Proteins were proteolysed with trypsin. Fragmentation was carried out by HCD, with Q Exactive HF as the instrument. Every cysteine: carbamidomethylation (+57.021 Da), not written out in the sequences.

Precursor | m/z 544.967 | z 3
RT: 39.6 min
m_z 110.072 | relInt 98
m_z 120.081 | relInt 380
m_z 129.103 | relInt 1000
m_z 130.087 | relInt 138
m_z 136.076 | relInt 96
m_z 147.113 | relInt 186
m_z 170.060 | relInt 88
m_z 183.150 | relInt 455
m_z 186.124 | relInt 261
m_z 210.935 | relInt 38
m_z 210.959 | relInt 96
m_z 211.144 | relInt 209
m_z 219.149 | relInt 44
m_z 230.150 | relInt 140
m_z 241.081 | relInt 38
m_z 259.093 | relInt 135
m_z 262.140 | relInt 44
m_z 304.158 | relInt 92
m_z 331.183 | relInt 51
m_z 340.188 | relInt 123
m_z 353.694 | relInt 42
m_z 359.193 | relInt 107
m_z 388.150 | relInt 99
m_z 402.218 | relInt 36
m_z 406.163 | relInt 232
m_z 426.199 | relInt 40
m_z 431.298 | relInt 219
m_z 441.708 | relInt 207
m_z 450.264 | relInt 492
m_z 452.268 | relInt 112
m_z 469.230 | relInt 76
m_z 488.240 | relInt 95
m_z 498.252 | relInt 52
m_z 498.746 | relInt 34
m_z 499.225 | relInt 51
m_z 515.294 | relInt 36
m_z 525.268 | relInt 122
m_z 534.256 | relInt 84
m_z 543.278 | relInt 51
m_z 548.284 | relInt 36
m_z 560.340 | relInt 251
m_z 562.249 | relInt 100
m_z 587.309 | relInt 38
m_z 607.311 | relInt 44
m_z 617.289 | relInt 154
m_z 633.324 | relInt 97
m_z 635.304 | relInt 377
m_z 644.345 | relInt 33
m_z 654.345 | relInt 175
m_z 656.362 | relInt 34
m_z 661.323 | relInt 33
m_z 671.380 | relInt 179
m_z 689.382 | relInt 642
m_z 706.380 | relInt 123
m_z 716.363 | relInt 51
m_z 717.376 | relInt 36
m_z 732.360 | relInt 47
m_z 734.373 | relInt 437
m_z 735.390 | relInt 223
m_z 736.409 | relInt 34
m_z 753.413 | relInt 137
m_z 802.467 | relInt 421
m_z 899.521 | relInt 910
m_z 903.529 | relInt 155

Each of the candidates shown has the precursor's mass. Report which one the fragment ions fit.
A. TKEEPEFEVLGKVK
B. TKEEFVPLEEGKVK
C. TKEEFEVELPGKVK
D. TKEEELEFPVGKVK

B, peptide TKEEFVPLEEGKVK. Ion types: b and y; matched: 5 for A, 12 for B, 6 for C and 8 for D.

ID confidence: confident
Peak labels:
147.113: y1 +K
431.298: y4 +GKV
560.340: y5 +E
689.382: y6 +E
802.467: y7 +L
899.521: y8 +P
450.264: y8(2+)
230.150: b2 +TK
359.193: b3 +E
488.240: b4 +E
635.304: b5 +F
734.373: b6 +V
129.103: y1-H2O
130.087: y1-NH3
617.289: b5-H2O
716.363: b6-H2O
607.311: a5
706.380: a6
183.150: internal PL-CO
186.124: internal GK
211.144: internal PL
241.081: internal EE-H2O
259.093: internal EE
340.188: internal PLE
388.150: internal EEF-H2O
406.163: internal EEF
469.230: internal PLEE
534.256: internal KEEF
654.345: internal PLEEGK
120.081: imm. F